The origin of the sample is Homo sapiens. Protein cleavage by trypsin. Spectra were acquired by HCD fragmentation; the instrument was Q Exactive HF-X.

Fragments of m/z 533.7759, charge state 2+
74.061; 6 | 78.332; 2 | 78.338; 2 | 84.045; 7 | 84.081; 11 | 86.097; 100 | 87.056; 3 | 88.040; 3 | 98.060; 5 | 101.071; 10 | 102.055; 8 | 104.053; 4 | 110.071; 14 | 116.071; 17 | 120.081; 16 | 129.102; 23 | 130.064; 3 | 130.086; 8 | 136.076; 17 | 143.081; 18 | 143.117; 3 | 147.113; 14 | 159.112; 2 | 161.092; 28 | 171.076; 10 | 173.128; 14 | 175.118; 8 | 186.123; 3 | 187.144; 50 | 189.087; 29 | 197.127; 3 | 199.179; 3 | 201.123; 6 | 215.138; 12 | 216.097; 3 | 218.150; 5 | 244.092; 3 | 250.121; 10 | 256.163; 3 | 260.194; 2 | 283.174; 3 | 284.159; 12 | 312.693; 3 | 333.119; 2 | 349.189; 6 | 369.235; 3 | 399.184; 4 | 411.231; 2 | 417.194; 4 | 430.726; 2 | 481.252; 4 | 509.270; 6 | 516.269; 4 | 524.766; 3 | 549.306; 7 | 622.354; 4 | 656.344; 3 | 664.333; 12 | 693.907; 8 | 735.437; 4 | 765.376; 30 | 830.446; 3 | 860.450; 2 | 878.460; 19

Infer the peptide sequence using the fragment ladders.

The uncharged mass of the precursor at m/z 533.7759 (2+) is 1065.537 Da.

From a start of water plus a proton (19.018), the y ions read from the C-terminal end:
y1 147.113: +128.095 = K
y2 250.121: +103.008 = C
y3 349.189: +99.068 = V
y5 549.306: +200.117 = maybe L/I + S, or T + V; order not shown
y6 664.333: +115.027 = D
y7 765.376: +101.043 = T
y8 878.460: +113.084 = L/I
Remainder from the last y ion to MH+: 188.08 = maybe S + T; order not shown

That gives [188.08 Da]LTD[200.117 Da]VCK; these steps do not settle the rest. Mass does not tell L from I, so L stands for either.

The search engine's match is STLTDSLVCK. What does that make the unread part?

188.08 = ST (calculated 188.080)
200.117 = SL (calculated 200.116)
Whole peptide: calculated 1065.538 Da, measured 1065.537.

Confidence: confident
Annotated peaks:
L/I immonium 86.10
internal TL-CO 187.14
y7 765.38
b2 189.09
a2 161.09
y1-H2O 129.10
y8 878.46
y1 147.11
internal SL-CO 173.13
b3-H2O 284.16
y6 664.33
internal TL 215.14
K-NH3 immonium 84.08
y2 250.12
b2-H2O 171.08
y1-NH3 130.09
y5 549.31
internal SL 201.12
y3 349.19
T immonium 74.06
internal LTDS 417.19
y9-H2O²⁺ 481.25
parent-H2O²⁺ 524.77
internal TL-H2O 197.13
D immonium 88.04
y8-H2O²⁺ 430.73
y8-H2O 860.45